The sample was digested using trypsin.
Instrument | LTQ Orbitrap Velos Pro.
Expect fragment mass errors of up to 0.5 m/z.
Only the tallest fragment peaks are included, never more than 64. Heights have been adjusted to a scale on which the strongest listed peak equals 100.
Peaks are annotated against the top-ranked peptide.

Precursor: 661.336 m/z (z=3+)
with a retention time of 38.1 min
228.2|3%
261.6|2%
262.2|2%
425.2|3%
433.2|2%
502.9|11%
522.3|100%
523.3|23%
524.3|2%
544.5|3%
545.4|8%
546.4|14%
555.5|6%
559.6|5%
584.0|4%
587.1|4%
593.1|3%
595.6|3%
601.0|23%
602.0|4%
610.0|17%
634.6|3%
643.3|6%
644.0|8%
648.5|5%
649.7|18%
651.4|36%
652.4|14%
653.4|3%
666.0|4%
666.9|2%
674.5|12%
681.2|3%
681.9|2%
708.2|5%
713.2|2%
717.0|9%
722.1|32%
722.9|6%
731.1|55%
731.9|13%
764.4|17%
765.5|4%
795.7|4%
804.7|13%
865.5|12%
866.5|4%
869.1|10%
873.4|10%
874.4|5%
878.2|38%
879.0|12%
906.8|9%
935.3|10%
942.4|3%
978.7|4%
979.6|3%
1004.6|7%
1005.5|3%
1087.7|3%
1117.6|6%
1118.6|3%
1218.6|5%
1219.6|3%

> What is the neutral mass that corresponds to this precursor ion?
Using (m/z − 1.00728) × 3, the mass is 1980.986 Da.

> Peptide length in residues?
It contains 16 residues.

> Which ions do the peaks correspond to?
228.2  b2
262.2  y2
425.2  y3
522.3  y4 or b4
546.4  y9-H2O^2
555.5  y9^2
559.6  b9^2
601.0  b10-H2O^2
610.0  b10^2
651.4  y5
652.4  y5 iso1
722.1  b12-H2O^2 or y12-H2O^2
731.1  y12^2 or b12^2
764.4  y6
765.5  y6 iso1
804.7  y13^2
865.5  y7
866.5  y7 iso1
869.1  y14-H2O^2
873.4  b7
874.4  b7 iso1
878.2  y14^2
935.3  y15^2
1117.6  b9
1118.6  b9 iso1
1218.6  b10
1219.6  b10 iso1

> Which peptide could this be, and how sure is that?
INFFVHDPFTLEPYSR
Assignment confidence: 99%

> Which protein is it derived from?
Glutamine synthetase (glnA1, P9WN39), residues 91 to 106.

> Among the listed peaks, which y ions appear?
y2, y3, y5, y6, y7, y9, y13, y14 and y15.

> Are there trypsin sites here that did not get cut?
No missed sites.